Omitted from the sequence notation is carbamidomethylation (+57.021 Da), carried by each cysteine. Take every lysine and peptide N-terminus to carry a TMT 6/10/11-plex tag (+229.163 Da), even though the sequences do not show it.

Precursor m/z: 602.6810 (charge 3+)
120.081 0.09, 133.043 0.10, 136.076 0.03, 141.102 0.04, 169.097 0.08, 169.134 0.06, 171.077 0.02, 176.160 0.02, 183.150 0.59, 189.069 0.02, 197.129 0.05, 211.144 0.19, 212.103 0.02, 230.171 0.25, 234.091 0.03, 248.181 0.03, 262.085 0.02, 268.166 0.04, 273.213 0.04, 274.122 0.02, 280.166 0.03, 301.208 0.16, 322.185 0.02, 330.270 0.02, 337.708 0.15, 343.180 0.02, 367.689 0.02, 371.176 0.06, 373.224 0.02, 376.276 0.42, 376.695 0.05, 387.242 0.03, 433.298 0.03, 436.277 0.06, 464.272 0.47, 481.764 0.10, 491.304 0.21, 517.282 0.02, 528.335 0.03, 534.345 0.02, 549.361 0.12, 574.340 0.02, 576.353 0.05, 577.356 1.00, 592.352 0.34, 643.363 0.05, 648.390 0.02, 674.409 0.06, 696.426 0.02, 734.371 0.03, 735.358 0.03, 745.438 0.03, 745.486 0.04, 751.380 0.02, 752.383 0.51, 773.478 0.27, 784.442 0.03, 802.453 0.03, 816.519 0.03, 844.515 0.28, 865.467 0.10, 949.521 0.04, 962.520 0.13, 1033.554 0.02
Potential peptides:
- AYIPVAPICTDK, 0.99
Mods: only the fixed ones; Elemental formula: C77[13C]8H138N16[15N]2O22S; Precursor mass error: +2.7 ppm; Cleavages seen: 11 of 11; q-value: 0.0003; Protein match: Putative protein-lysine deacylase ABHD14B (ABHD14B, I3J848); Location: 131-142; Taxon: Oreochromis niloticus; Neutral mass: 1805.021 Da; Order not shown by the fragments: none
Marked peaks: {"b3": 577.356, "internal IP-CO": 183.150, "y4": 752.383, "b2": 464.272, "y1": 376.276, "y3": 592.352, "b6": 844.515, "b5": 773.478, "whole tag": 230.171, "y2": 491.304, "internal IP": 211.144, "b1": 301.208, "y6": 962.520, "a3": 549.361, "y6 2+": 481.764, "y5": 865.467, "immonium C(cam)": 133.043, "internal AP": 169.097, "internal PIC": 371.176, "a2": 436.277, "b4": 674.409, "internal PV-CO": 169.134, "y4 2+": 376.695, "internal PV": 197.129, "internal AP-CO": 141.102, "a1": 273.213, "internal PVA": 268.166, "a5": 745.486, "a6": 816.519, "internal CT-CO": 234.091, "y4-H2O": 734.371, "immonium Y": 136.076, "y4-NH3": 735.358, "y4-H2O 2+": 367.689, "y3-H2O": 574.340, "y7 2+": 517.282, "internal CT": 262.085, "internal IC": 274.122, "y7": 1033.554}

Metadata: Sampled organism(s): Oreochromis niloticus niloticus. The sample: fraction: 5. Enzyme used for proteolysis: trypsin. The instrument in this experiment was Q Exactive; ions were fragmented by HCD.